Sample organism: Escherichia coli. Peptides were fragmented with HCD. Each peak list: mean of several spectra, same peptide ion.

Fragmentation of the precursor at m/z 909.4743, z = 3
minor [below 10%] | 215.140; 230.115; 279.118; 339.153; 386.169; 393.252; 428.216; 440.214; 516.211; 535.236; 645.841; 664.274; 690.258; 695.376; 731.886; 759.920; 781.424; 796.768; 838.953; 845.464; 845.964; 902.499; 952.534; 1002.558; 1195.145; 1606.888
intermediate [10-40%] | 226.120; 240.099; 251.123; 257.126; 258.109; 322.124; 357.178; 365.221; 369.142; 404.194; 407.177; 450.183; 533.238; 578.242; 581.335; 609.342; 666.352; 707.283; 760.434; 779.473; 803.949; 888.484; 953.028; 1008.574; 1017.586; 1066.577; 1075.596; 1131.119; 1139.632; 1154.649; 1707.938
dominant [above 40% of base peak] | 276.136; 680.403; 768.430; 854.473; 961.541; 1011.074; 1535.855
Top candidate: [Acetyl]-MFQQEVTITAPNGLHTRPAAQFVK
Estimated confidence: good
Alternatives: none
Calculated monoisotopic mass: 2725.4010 Da
Intensity explained: 64%
Protein: Phosphocarrier protein HPr (ptsH, P0AA04)
Location: 1-24
Organism: Escherichia coli
Order not shown by the fragments: M1-Q3, T7-I8, P11-L14, T16-R17, P18-Q21, F22-K24
Marked peaks: 393.252 -> y3 | 760.434 -> y7 | 1017.586 -> y9 | 1154.649 -> y10 | 1535.855 -> y14 | 768.430 -> y14²⁺ | 1606.888 -> y15 | 803.949 -> y15²⁺ | 1707.938 -> y16 | 854.473 -> y16²⁺ | 961.541 -> y18²⁺ | 1011.074 -> y19²⁺ | 1075.596 -> y20²⁺ | 1139.632 -> y21²⁺ | 759.920 -> y14-NH3²⁺ | 845.464 -> y16-H2O²⁺ | 845.964 -> y16-NH3²⁺ | 902.499 -> y17-NH3²⁺ | 952.534 -> y18-H2O²⁺ | 953.028 -> y18-NH3²⁺ | 1002.558 -> y19-NH3²⁺ | 1131.119 -> y21-NH3²⁺ | 1195.145 -> y22-NH3²⁺ | 215.140 -> int(TI) | 230.115 -> int(QE-CO) | 240.099 -> int(QE-H2O) | 257.126 -> int(QQ) | 258.109 -> int(QE) | 276.136 -> int(FQ) | 357.178 -> int(QEV) | 386.169 -> int(QQE) | 404.194 -> int(FQQ) | 533.238 -> int(FQQE)